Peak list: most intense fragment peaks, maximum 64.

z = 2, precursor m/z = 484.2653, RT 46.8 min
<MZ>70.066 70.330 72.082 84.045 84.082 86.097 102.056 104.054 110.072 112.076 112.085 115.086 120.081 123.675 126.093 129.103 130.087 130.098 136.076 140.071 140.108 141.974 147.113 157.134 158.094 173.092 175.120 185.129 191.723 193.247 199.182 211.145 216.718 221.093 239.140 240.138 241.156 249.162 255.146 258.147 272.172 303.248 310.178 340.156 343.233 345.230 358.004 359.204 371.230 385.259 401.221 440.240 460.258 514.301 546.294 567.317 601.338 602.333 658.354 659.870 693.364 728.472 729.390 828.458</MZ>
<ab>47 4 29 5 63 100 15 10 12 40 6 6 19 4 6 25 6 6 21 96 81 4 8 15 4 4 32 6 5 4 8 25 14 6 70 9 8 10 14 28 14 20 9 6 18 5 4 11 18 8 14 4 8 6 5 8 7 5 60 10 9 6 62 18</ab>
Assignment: (+42.01)-PVAGSELPR
Confidence in the match: very high
Calculated monoisotopic mass: 966.5134 Da
Bond coverage: 8 of 8
Precursor neutral mass: 966.516 Da
Residues the ladder does not order: none
Annotated peaks: 70.07: imm. P, 72.08: imm. V, 84.05: imm. E-H2O, 86.10: imm. L/I, 102.06: imm. E, 112.08: a1, 140.07: b1, 158.09: y1-NH3, 175.12: y1, 211.15: a2, 239.14: b2, 255.15: y2-NH3, 272.17: y2, 310.18: b3, 385.26: y3, 514.30: y4, 601.34: y5, 658.35: y6, 729.39: y7, 828.46: y8

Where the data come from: Sample source (organism): Homo sapiens. Sample conditions: strain: U2OS; material: cells (histone gel bands from total extract). Proteolytic enzyme: trypsin. These are HCD spectra acquired on Q Exactive HF.